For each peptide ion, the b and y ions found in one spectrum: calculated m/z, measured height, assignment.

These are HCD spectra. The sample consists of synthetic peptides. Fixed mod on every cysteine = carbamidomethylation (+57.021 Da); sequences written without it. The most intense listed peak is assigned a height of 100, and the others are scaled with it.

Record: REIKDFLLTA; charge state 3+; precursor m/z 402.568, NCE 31
191.103	100	y2+
286.151	35	b2+
321.682	13	b5++
395.216	48	b6++
399.235	33	b3+
451.758	30	b7++
527.330	43	b4+
642.357	92	b5+
789.425	32	b6+
902.509	21	b7+

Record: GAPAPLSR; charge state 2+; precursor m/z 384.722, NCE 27
129.066	6	b2+
175.119	2	y1+
226.119	5	b3+
236.648	35	y4++
262.151	2	y2+
272.166	2	y5++
297.156	2	b4+
320.692	56	y6++
356.211	1	y7++
375.235	3	y3+
472.288	100	y4+
543.325	20	y5+
640.378	27	y6+

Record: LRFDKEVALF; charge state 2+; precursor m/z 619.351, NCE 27
166.086	14	y1+
270.192	6	b2+
279.170	31	y2+
330.695	1	b5++
350.207	5	y3+
395.216	6	b6++
444.751	22	b7++
480.269	47	b8++
532.288	13	b4+
536.811	100	b9++
660.383	9	b5+
706.413	1	y6+
789.425	21	b6+
888.494	31	b7+
959.531	44	b8+
968.509	2	y8+
1072.615	5	b9+

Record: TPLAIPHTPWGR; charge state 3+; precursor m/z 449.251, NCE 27
175.119	3	y1+
199.108	22	b2+
232.140	2	y2+
258.140	20	y4++
308.664	7	y5++
312.192	9	b3+
365.716	42	b7++
377.193	11	y6++
383.229	8	b4+
416.240	24	b8++
418.220	7	y3+
425.720	100	y7++
482.262	12	y8++
496.313	8	b5+
515.273	100	y4+
517.780	24	y9++
574.322	32	y10++
593.366	5	b6+
616.320	32	y5+
622.849	12	y11++
730.425	2	b7+
753.379	6	y6+
831.472	1	b8+
850.432	39	y7+
963.516	1	y8+
1034.553	2	y9+

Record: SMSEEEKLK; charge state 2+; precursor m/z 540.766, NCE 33
147.113	23	y1+
219.080	23	b2+
431.729	26	y7++
497.250	21	y8++
646.377	20	y5+
775.420	15	y6+
862.452	100	y7+
934.419	9	b8+

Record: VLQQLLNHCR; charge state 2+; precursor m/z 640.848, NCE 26
175.119	14	y1+
213.160	22	b2+
335.150	25	y2+
341.218	29	b3+
469.277	21	b4+
470.743	9	y7++
472.209	27	y3+
534.772	100	y8++
582.361	24	b5+
586.251	61	y4+
591.314	69	y9++
695.445	10	b6+
699.336	69	y5+
809.488	5	b7+
812.420	52	y6+
940.478	70	y7+
946.547	12	b8+
1068.537	38	y8+
1106.578	8	b9+

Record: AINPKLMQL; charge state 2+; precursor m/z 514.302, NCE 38
132.102	100	y1+
185.128	84	b2+
260.160	18	y2+
299.171	12	b3+
632.380	16	y5+
637.403	22	b6+
729.433	39	y6+
768.444	16	b7+
843.476	12	y7+

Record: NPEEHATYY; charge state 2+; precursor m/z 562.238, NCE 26
182.081	100	y1+
212.103	8	b2+
304.127	1	b5++
339.646	3	b6++
341.146	4	b3+
345.145	72	y2+
390.170	20	b7++
446.192	4	y3+
456.690	1	y7++
470.188	3	b4+
471.701	15	b8++
505.217	77	y8++
517.229	2	y4+
607.247	9	b5+
654.288	4	y5+
678.284	19	b6+
779.332	64	b7+
783.331	7	y6+
912.373	14	y7+
942.395	33	b8+
1009.426	8	y8+

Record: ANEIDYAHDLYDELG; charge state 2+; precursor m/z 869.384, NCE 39
186.087	100	b2+
189.123	36	y2+
315.130	81	b3+
428.214	6	b4+
481.217	2	y8++
543.241	9	b5+
706.304	5	b6+
777.341	5	b7+
914.400	9	b8+
961.426	2	y8+
1029.427	36	b9+
1142.511	13	b10+
1305.575	2	b11+
1420.602	10	b12+
1549.644	3	b13+

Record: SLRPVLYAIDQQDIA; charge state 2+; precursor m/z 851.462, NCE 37
201.123	32	b2+
203.139	11	y2+
357.224	43	b3+
415.250	11	b7++
446.225	1	y4+
450.769	18	b8++
507.311	1	b9++
553.346	15	b5+
574.283	1	y5+
666.430	46	b6+
692.883	2	b12++
829.493	54	b7+
900.530	100	b8+
1013.614	56	b9+
1128.641	83	b10+
1256.700	13	b11+
1384.758	3	b12+
1499.785	25	b13+

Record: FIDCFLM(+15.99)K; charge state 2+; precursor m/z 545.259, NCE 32
147.113	39	y1+
261.160	23	b2+
294.148	28	y2+
407.232	17	y3+
536.217	11	b4+
554.301	12	y4+
714.331	17	y5+
829.358	100	y6+
942.442	18	y7+

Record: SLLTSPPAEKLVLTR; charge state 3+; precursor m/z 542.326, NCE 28
175.119	2	y1+
201.123	38	b2+
276.167	1	y2+
314.207	8	b3+
389.251	3	y3+
415.255	3	b4+
488.319	3	y4+
502.287	1	b5+
513.819	7	y9++
562.345	100	y10++
601.403	3	y5+
605.861	53	y11++
656.385	65	y12++
712.927	76	y13++
729.498	2	y6+
769.469	1	y14++
929.578	1	y8+
1026.631	7	y9+
1123.683	3	y10+
1210.715	1	y11+